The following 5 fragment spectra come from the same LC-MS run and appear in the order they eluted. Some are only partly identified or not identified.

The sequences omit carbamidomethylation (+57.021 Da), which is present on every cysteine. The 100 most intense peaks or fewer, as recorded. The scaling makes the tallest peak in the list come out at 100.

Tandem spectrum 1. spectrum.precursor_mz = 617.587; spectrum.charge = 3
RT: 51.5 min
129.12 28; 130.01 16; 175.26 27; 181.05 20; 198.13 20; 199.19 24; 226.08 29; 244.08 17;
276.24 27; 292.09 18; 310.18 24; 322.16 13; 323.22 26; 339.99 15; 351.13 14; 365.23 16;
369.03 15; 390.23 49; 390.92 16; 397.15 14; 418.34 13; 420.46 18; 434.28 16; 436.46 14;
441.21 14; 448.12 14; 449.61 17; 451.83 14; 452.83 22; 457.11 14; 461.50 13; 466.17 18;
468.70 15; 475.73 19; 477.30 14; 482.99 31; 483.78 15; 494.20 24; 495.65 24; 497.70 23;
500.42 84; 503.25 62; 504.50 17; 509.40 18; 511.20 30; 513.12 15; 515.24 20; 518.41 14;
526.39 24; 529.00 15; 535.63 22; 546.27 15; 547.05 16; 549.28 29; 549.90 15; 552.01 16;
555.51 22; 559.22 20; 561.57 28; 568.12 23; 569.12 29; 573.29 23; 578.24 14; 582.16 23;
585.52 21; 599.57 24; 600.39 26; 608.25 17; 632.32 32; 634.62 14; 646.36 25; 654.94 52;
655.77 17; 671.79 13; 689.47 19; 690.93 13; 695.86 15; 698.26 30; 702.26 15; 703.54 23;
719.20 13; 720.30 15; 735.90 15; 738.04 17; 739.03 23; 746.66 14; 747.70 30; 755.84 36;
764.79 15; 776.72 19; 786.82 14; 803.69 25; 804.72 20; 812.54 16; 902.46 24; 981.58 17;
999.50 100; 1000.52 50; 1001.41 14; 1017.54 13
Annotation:
* 175.26 = y1 +R
* 276.24 = y2 +T
* 390.23 = y3 +N
* 503.25 = y4 +L
* 632.32 = y5 +E
* 549.28 = y10 2+
* 747.70 = y14 2+
* 244.08 = b2 +EN
* 654.94 = y13-H3PO4 2+
* 226.08 = b2-H2O
* 500.42 = y10-H3PO4 2+ or y9 2+
Top hit: ENNSGDHPGS[+79.9663]GSELNTR
Estimated confidence: 85%
Alternative assignments: ENNSGDHPGSGS[+79.9663]ELNTR (prob. 10%)
Positional isomers that this scan does not fully resolve.

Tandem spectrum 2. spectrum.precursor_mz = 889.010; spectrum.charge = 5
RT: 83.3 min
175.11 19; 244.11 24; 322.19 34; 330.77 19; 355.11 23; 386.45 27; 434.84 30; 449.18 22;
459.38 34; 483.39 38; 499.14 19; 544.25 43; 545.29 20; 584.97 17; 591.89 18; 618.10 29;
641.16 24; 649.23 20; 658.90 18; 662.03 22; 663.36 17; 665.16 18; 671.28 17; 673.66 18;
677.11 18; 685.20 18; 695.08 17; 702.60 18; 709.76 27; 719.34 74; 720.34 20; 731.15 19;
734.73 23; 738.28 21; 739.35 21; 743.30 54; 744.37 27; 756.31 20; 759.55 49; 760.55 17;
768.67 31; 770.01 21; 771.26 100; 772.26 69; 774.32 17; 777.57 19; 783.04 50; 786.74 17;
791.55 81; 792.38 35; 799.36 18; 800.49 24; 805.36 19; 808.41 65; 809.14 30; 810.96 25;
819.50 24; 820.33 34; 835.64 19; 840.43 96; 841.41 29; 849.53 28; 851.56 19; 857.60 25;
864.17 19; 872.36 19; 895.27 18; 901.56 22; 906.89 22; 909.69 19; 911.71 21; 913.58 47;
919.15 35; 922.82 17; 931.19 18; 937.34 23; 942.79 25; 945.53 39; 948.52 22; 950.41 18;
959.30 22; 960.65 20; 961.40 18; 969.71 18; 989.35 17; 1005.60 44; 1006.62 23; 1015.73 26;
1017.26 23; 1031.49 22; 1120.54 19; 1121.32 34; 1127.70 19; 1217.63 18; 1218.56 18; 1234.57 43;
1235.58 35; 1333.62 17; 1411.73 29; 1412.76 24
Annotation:
* 175.11 = y1 +R
* 322.19 = y2 +F
* 459.38 = y3 +H
* 719.34 = y5 +PY
* 820.33 = y6 +T
* 948.52 = y7 +Q
* 1005.60 = y8 +G
* 1120.54 = y9 +D
* 1234.57 = y10 +N
* 1333.62 = y11 +V
* 449.18 = b3 +YER
* 771.26 = b6 +PPQ
* 386.45 = b6 2+
* 434.84 = b7 2+ +P
* 483.39 = b8 2+ +P
* 1411.73 = b12
* 720.34 = y5 isotope
* 1006.62 = y8 isotope
* 1235.58 = y10 isotope
* 1412.76 = b12 isotope
Top hit: YERPPQPPPAYDPNHRPPS[+79.9663]SSENSAAANVNDGQTPYHFR
Estimated confidence: 25%
Alternative assignments: YERPPQPPPAYDPNHRPPSS[+79.9663]SENSAAANVNDGQTPYHFR (prob. 25%); YERPPQPPPAYDPNHRPPSSSENS[+79.9663]AAANVNDGQTPYHFR (prob. 25%); YERPPQPPPAYDPNHRPPSSS[+79.9663]ENSAAANVNDGQTPYHFR (prob. 20%)
Positional isomers that this scan does not fully resolve.

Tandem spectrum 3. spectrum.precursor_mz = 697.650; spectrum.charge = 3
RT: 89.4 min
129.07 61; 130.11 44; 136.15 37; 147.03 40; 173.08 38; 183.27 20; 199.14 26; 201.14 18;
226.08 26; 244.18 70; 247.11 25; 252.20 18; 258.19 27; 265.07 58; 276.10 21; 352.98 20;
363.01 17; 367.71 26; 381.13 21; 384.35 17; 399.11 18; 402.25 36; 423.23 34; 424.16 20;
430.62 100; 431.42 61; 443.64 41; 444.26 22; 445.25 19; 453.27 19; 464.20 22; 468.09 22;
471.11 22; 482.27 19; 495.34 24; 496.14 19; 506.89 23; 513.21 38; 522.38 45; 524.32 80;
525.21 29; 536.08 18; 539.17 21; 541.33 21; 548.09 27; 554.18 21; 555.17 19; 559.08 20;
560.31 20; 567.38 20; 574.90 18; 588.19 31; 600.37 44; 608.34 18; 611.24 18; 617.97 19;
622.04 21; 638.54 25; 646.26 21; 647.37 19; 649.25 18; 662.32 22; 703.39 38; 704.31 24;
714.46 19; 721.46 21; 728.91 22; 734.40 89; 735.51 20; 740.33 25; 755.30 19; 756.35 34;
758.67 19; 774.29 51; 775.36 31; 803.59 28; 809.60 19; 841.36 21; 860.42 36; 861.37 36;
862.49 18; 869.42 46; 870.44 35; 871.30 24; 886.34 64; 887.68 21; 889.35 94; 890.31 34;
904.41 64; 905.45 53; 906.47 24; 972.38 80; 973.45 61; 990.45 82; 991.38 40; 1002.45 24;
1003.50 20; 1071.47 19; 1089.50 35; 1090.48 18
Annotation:
* 147.03 = y1 +K
* 276.10 = y2 +E
* 423.23 = y3 +F
* 524.32 = y4 +T
* 734.40 = y6 +PI
* 367.71 = y6 2+
* 1002.45 = y8 +TS[+79.9663]
* 646.26 = b6
* 703.39 = b7 +G
* 774.29 = b8 +A
* 889.35 = b9 +D
* 990.45 = b10 +T
* 1089.50 = b11 +V
* 258.19 = y2-H2O
* 756.35 = b8-H2O
* 1071.47 = b11-H2O
* 904.41 = y8-H3PO4 or y17-H3PO4 2+
* 525.21 = y4 isotope
* 775.36 = b8 isotope
* 890.31 = b9 isotope
* 991.38 = b10 isotope
* 1090.48 = b11 isotope
Top hit: KGDEESGADTVTS[+79.9663]PITFEK
Estimated confidence: 98%
Alternative assignments: none found

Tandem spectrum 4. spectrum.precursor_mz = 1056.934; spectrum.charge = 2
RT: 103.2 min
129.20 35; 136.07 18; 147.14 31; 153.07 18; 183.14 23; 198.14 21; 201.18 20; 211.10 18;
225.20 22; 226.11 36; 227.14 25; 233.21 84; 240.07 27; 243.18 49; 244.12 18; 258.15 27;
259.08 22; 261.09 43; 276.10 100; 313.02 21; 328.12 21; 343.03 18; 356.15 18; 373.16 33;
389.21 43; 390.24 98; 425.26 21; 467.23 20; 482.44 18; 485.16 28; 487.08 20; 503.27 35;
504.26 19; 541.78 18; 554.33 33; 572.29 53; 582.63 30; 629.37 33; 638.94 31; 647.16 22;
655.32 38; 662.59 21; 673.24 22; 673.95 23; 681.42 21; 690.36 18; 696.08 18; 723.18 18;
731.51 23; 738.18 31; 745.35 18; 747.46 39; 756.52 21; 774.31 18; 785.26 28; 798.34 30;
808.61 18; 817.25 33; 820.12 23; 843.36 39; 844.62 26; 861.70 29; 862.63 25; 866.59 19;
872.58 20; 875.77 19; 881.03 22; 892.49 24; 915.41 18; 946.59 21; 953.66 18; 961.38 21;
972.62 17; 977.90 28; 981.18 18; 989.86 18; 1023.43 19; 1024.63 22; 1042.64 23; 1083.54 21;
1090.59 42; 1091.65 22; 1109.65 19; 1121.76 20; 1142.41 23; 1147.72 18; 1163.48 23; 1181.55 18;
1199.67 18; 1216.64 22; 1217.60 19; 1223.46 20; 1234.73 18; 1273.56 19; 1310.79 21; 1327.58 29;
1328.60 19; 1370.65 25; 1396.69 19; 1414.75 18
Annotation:
* 147.14 = y1 +K
* 276.10 = y2 +E
* 390.24 = y3 +N
* 261.09 = b2 +IF
* 389.21 = b3 +Q
* 258.15 = y2-H2O
* 373.16 = y3-NH3
* 572.29 = y5-H3PO4
* 673.24 = y6-H3PO4
* 774.31 = y7-H3PO4
* 243.18 = b2-H2O
* 798.34 = b7-H3PO4
* 1223.46 = b10-H2O
* 233.21 = a2
* 485.16 = b4-H2O or y4-H2O
* 503.27 = y4 or b4
Top hit: IFQNPT[+79.9663]DEESTTS[+79.9663]LNEK
Estimated confidence: 70%
Alternative assignments: IFQNPT[+79.9663]DEESTT[+79.9663]SLNEK (prob. 10%); IFQNPTDEES[+79.9663]TTS[+79.9663]LNEK (prob. 10%)
Positional isomers that this scan does not fully resolve.

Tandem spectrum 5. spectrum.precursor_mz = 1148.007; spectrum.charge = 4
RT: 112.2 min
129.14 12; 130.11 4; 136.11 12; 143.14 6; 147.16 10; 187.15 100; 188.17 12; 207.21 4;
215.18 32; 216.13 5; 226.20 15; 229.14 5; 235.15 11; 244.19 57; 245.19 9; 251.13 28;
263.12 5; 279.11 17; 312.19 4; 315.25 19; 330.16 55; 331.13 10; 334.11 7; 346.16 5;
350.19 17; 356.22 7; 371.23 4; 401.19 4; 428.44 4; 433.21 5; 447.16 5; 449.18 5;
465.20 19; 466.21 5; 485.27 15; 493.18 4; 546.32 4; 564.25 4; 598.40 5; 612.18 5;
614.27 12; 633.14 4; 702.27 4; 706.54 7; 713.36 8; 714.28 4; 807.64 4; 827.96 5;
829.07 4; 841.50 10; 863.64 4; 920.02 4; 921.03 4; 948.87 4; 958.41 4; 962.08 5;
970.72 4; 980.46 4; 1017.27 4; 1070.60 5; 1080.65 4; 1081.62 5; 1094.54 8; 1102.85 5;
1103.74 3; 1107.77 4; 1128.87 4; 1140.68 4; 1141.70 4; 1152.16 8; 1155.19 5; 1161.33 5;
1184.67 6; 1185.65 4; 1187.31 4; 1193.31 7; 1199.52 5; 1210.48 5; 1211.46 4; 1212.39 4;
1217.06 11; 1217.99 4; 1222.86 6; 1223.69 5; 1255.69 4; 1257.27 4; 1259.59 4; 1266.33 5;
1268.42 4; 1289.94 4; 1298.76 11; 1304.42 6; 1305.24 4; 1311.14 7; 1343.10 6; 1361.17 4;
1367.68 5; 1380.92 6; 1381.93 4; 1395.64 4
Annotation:
* 147.16 = y1 +K
* 244.19 = y2 +P
* 315.25 = y3 +A
* 428.44 = y4 +L
* 485.27 = y5 +G
* 614.27 = y6 +E
* 713.36 = y7 +V
* 841.50 = y8 +K
* 1070.60 = y10 +ND
* 1184.67 = y11 +N
* 1298.76 = y12 +N
* 1152.16 = y20 2+
* 215.18 = b2 +TL
* 330.16 = b3 +D
* 493.18 = b4 +Y
* 564.25 = b5 +A
* 129.14 = y1-H2O
* 226.20 = y2-H2O
* 920.02 = y17-H3PO4 2+
* 312.19 = b3-H2O
* 187.15 = a2
* 465.20 = a4
* 136.11 = Imm-Y
* 714.28 = y7 isotope
* 1185.65 = y11 isotope
Top hit: TLDYADFADDSEEIKDEDVDHQTS[+79.9663]DLENNNNDKVEGLAPK
Estimated confidence: 70%
Alternative assignments: TLDYADFADDSEEIKDEDVDHQT[+79.9663]SDLENNNNDKVEGLAPK (prob. 20%)
Positional isomers that this scan does not fully resolve.

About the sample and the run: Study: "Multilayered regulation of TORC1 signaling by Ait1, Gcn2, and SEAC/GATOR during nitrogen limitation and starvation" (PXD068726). The sample was prepared from Saccharomyces cerevisiae. The proteins had been digested by trypsin. The peptides were measured on Orbitrap Fusion Lumos. Fragments were measured at unit resolution, so match them within 0.5 m/z.